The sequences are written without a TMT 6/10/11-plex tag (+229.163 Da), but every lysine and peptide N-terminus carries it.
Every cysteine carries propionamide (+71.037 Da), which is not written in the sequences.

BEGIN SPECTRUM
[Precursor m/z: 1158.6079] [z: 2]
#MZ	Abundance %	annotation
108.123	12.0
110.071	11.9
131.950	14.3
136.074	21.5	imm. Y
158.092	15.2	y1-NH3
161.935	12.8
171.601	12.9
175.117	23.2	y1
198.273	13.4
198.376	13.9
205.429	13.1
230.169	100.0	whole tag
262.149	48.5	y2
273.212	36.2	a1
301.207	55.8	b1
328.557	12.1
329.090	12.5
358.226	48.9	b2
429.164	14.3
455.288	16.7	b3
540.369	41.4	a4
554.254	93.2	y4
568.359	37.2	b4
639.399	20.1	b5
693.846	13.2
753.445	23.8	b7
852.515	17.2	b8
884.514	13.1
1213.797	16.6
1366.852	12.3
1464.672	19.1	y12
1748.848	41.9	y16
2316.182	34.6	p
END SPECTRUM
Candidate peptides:
1. AGPLAGGVTTFVALYDYESR, probability 99%
Formula: C103[13C]4H163N24[15N]O32; Theoretical neutral mass: 2315.2001 Da; Error: +0.5 ppm; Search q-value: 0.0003; Protein: Proto-oncogene tyrosine-protein kinase Src (Src, P05480); Species: Mus musculus; Measured neutral mass: 2315.201 Da; Residues the ladder does not order: T9-D16, Y17-E18

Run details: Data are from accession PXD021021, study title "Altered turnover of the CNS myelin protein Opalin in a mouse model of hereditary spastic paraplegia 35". This sample is of Mus musculus origin. The sample: material: brain myelin; mixed conditions: wild type and FA2H knockout at 6, 13 and 17 months. The enzyme used for digestion was trypsin. Data were collected on LTQ Orbitrap Velos. Note that fragments of known charge are reported as if singly charged.